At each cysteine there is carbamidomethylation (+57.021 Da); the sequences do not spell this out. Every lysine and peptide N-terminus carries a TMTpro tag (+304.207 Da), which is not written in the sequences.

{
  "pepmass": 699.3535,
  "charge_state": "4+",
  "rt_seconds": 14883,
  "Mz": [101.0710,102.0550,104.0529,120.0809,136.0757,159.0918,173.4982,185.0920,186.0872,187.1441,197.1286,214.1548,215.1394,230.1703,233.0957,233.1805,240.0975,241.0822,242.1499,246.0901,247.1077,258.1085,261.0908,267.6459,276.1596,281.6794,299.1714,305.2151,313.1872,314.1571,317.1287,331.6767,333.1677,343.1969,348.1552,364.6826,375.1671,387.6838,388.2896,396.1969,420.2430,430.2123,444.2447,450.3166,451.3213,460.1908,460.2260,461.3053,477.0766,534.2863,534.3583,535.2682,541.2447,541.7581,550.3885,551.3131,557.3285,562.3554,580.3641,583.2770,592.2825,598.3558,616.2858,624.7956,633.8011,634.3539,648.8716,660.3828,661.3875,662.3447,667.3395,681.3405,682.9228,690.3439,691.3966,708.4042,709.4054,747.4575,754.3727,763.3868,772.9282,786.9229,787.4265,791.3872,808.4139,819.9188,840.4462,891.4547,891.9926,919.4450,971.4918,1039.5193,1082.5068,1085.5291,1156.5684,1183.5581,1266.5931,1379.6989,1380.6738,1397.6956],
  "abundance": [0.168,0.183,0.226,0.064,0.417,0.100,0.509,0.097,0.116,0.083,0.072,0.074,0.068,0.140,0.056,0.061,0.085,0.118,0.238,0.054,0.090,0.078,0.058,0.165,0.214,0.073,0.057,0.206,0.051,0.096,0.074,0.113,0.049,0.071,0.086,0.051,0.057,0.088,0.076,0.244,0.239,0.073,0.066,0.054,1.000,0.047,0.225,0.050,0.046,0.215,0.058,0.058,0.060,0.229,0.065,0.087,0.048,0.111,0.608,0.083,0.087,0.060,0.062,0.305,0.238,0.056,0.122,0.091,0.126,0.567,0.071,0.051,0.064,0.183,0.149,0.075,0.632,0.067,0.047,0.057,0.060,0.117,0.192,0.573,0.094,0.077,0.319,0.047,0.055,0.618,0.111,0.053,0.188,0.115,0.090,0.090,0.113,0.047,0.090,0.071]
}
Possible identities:
1. DNQEQYTTIQIANMMEEK | 0.99
Theoretical neutral mass: 2793.3810 Da | Mass error: +1.4 ppm | Backbone bonds with an ion: 15 of 17 | Measured neutral mass: 2793.385 Da
Peak annotations:
- 101.0710: imm. Q
- 102.0550: imm. E
- 104.0529: imm. M
- 136.0757: imm. Y
- 186.0872: internal AN
- 187.1441: internal TI-28
- 197.1286: internal TI-18
- 214.1548: internal IQ-28
- 215.1394: internal TI
- 233.0957: internal ME-28
- 240.0975: internal QE-18
- 242.1499: internal IQ
- 246.0901: internal NM
- 258.1085: internal QE
- 261.0908: internal ME
- 281.6794: y2-18^2+
- 299.1714: internal IAN
- 305.2151: tag ion
- 313.1872: internal QIA
- 317.1287: internal ANM
- 343.1969: internal TIQ
- 420.2430: b1
- 430.2123: internal IANM
- 444.2447: internal TTIQ
- 451.3213: y1
- 534.2863: b2
- 562.3554: y2-18
- 580.3641: y2
- 634.3539: a3
- 662.3447: b3
- 691.3966: y3-18
- 709.4054: y3
- 791.3872: b4
- 840.4462: y4
- 891.4547: a5
- 919.4450: b5
- 971.4918: y5
- 1082.5068: b6
- 1085.5291: y6
- 1156.5684: y7
- 1183.5581: b7
- 1266.5931: b8-18
- 1380.6738: b9-17
- 1397.6956: b9

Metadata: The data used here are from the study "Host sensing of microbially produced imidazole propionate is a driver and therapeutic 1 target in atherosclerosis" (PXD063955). The sample was prepared from Mus musculus. Enzyme used for proteolysis: trypsin. Spectra from Orbitrap Fusion, fragmentation method HCD.